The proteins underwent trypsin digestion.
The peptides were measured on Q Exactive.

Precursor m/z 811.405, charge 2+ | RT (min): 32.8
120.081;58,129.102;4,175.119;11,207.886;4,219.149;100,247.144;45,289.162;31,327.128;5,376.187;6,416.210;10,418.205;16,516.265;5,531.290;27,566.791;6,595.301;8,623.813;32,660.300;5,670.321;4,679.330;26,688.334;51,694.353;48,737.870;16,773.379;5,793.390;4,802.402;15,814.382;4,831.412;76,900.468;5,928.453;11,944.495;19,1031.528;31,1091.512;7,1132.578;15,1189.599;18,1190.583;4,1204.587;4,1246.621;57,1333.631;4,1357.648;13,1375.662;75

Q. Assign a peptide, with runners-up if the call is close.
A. FVEGGTSIHYLENR
Est. probability: 0.99

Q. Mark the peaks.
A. [(219.15, "a2+"), (831.41, "y6+"), (1375.66, "y12+"), (120.08, "imm F"), (1246.62, "y11+"), (688.33, "y12++"), (694.35, "y5+"), (247.14, "b2+"), (623.81, "y11++"), (1031.53, "y8+"), (289.16, "y2+"), (531.29, "y4+"), (679.33, "y12-H2O++"), (944.50, "y7+"), (1189.60, "y10+"), (418.21, "y3+"), (737.87, "y13++"), (802.40, "prec-H2O++"), (1132.58, "y9+"), (1357.65, "y12-H2O+"), (928.45, "b9+"), (175.12, "y1+"), (595.30, "y10++"), (1091.51, "b10+"), (566.79, "y9++"), (376.19, "b3+"), (516.27, "y8++"), (660.30, "b7-H2O+"), (773.38, "b8-H2O+"), (814.38, "y6-NH3+")]

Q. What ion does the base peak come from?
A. You are looking at a2+ at m/z 219.149, which corresponds to the first 2 residues (FV), charge 1+, minus CO.

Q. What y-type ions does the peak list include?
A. y1, y2, y3, y4, y5, y6, y7, y8, y9, y10, y11, y12 and y13.